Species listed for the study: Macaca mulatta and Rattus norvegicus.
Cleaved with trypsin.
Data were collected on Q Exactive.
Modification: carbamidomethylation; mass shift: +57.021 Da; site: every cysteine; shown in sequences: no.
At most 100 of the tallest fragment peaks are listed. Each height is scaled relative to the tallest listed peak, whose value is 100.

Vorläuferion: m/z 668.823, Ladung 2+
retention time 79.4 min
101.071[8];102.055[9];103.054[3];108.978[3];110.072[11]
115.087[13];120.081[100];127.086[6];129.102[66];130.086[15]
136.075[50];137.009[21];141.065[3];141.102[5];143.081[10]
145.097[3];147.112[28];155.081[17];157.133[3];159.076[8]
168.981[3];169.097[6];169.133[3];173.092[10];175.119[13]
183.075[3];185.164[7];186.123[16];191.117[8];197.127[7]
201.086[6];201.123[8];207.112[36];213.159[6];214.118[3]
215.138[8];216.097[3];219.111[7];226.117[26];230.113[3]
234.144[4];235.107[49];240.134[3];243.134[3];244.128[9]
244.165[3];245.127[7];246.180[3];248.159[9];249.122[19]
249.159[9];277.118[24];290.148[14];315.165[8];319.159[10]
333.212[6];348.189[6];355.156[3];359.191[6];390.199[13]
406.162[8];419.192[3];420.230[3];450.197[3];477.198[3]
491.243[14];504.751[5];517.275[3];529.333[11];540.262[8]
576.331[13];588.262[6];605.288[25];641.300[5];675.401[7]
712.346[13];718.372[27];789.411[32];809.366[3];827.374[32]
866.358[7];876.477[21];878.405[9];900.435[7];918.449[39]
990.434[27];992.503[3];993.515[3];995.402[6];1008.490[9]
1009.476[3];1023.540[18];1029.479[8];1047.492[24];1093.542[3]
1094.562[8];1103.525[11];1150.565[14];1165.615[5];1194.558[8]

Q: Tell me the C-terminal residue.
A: Lysine, i.e. K.

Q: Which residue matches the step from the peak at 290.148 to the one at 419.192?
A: They sit 129.044 apart, and that matches glutamine (Q) with deamidation (residue mass 129.043).

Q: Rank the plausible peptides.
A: AAFQ(deam)EALNTAGDK, very high

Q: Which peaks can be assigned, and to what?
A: immonium E (102.055), a2 (115.087), immonium F (120.081), y1-H2O (129.102), y1-NH3 (130.086), b2 (143.081), y1 (147.112), int. TAG (230.113), y2-H2O (244.128), b3 (290.148), y3 (319.159), y4 (390.199), int. FQ(deam)E (406.162), b4 (419.192), int. AFQ(deam)E (477.198), y5 (491.243), y6-NH3 (588.262), y6 (605.288), y7 (718.372), y8 (789.411), y9-H2O (900.435), y9 (918.449), y10-H2O (1029.479), y10 (1047.492), y11 (1194.558)

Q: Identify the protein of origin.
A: Thioredoxin (EGK_00607, A0A8J8Y1Q0, Macaca mulatta), residues 9 to 21.

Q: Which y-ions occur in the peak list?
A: y1, y3, y4, y5, y6, y7, y8, y9, y10 and y11.

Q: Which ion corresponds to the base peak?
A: At m/z 120.081 the ion is immonium F, which denotes the immonium ion of phenylalanine.

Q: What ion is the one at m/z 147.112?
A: The ion observed at m/z 147.112 is y1. It represents the last residue (K), charge 1+.